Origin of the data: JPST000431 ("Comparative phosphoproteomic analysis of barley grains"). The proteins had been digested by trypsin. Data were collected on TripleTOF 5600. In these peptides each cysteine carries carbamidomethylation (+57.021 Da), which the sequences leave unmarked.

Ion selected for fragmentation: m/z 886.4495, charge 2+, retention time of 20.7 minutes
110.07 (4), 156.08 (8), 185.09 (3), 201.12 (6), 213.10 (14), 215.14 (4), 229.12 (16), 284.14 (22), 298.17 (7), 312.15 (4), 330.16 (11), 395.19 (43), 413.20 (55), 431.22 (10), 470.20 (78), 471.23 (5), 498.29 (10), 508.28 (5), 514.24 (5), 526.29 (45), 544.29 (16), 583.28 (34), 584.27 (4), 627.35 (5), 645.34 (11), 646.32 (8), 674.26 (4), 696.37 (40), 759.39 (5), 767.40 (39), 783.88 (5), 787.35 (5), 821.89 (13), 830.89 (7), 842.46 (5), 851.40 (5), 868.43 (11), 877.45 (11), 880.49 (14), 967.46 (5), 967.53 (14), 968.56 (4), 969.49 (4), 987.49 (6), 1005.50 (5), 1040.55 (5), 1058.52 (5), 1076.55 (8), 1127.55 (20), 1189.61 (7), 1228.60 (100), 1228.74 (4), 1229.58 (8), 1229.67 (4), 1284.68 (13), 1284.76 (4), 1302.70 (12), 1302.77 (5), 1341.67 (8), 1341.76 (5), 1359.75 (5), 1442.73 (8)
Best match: DLTTITCSLALLGEAGH
Estimated confidence: 99%
Mods: only the fixed ones
Molecular formula: C75H126N20O27S
Intensity explained: 72%
Order taken from the database: D1-L2, G13-A15
Assignments:
imm. H: 110.07
y1: 156.08
a2: 201.12
y2: 213.10
int(LT): 215.14
b2: 229.12
b3-H2O: 312.15
b3: 330.16
b4-H2O: 413.20
y5: 470.20
b5-H2O: 526.29
b5: 544.29
y6: 583.28
b6: 645.34
y7: 696.37
y8: 767.40
b7-H2O: 787.35
precursor-H2O++: 877.45
y9: 880.49
y10: 967.53
b9-H2O: 987.49
b9: 1005.50
b10-H2O: 1058.52
y11: 1127.55
b11: 1189.61
y12: 1228.60
b12-H2O: 1284.68
b12: 1302.70
y13: 1341.67
y14: 1442.73